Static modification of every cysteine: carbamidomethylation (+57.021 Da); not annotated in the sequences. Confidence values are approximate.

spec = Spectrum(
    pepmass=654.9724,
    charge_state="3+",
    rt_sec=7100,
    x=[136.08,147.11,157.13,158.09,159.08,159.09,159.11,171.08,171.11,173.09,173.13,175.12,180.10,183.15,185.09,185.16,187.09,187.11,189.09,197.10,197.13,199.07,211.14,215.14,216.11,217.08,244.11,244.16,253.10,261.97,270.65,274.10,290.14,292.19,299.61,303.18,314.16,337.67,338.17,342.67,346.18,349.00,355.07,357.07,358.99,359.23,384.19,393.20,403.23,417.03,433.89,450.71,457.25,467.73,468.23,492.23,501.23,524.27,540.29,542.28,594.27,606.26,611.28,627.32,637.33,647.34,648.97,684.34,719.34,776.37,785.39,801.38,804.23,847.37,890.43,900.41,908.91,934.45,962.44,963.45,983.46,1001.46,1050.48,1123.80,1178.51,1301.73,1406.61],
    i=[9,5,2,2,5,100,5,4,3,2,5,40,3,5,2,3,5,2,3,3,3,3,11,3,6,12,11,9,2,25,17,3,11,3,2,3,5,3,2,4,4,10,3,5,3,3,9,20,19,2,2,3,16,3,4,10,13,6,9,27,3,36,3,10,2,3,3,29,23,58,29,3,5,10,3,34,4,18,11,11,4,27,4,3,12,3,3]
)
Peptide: GRYNDLGWTDTGSHLDR
Match probability: 99%
Monoisotopic mass: 1961.8980 Da; Mass error: -1.3 ppm; Bonds covered: 12 of 16; From protein: Aminopeptidase (TRIADDRAFT_36517, B3S7T8); Precursor neutral mass: 1961.895 Da
Marked peaks:
ion	m/z
Imm-W	159.09
b7+	776.37
y1+	175.12
b5+	606.26
y8+	900.41
y6+	684.34
y7+	785.39
y9+	1001.46
b6+	719.34
y7++	393.20
y3+	403.23
a8+	934.45
y4++	270.65
y9++	501.23
b10+	1178.51
int(TD)	217.08
b8+	962.44
y2+	290.14
int(GW)	244.11
y9-H2O++	492.23
y5+	627.32
y4+	540.29
Imm-Y	136.08
y7-H2O++	384.19
int(GW-CO)	216.11
y5++	314.16
int(TG)	159.08
y9-H2O+	983.46
y6++	342.67
int(TD-CO)	189.09
y8++	450.71
int(LG)	171.11
int(TD-H2O)	199.07
int(DTG)	274.10
b13-NH3+	1406.61
b2-NH3+	197.10
y10++	594.27
parent-H2O+++	648.97
y1-NH3+	158.09

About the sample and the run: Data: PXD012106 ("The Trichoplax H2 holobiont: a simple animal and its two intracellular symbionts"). Sampled organism(s): Trichoplax sp. H2. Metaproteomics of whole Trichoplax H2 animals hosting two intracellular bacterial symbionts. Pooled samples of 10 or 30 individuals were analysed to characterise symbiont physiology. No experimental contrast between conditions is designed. The proteins had been digested by trypsin. The measurements used Q Exactive as the mass spectrometer and HCD for fragmentation.